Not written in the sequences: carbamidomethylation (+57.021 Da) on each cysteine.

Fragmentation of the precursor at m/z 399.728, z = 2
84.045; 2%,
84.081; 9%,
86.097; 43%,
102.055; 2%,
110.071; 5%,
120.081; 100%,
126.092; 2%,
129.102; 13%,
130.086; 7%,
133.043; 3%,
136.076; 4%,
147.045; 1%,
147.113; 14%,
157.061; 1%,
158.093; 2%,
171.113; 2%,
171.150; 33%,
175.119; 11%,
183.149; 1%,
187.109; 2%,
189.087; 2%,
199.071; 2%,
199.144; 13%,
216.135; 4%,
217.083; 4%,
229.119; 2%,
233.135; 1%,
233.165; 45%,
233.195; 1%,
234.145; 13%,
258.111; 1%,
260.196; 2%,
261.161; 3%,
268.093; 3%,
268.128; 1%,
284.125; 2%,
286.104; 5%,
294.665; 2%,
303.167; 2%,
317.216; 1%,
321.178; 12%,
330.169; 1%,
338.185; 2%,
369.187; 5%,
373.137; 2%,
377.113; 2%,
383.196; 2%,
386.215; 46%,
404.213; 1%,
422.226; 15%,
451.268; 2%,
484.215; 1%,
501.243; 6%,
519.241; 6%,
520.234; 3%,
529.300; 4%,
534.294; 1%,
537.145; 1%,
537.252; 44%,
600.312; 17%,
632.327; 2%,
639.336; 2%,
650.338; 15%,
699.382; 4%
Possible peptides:
* VVVDPNR - near certain
Monoisotopic mass: 797.4396 Da | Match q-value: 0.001 | From protein: Zinc-containing alcohol dehydrogenase (732960, Q1HPY0) | Stretches of unproven order: P5-N6
Assignments: 386.215: y3; 171.150: a2; 600.312: y5; 199.144: b2; 175.119: y1; 501.243: y4; 369.187: y3-NH3; 699.382: y6; 158.093: y1-NH3; 484.215: y4-NH3

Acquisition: Taxonomy: Bombyx mori. Conditions of this sample: material: whole animal; time: pupa, day 3 post-pupation; stage: pupa. Proteolysis was carried out with trypsin. MS/MS on Orbitrap Exploris 480, fragmentation by HCD.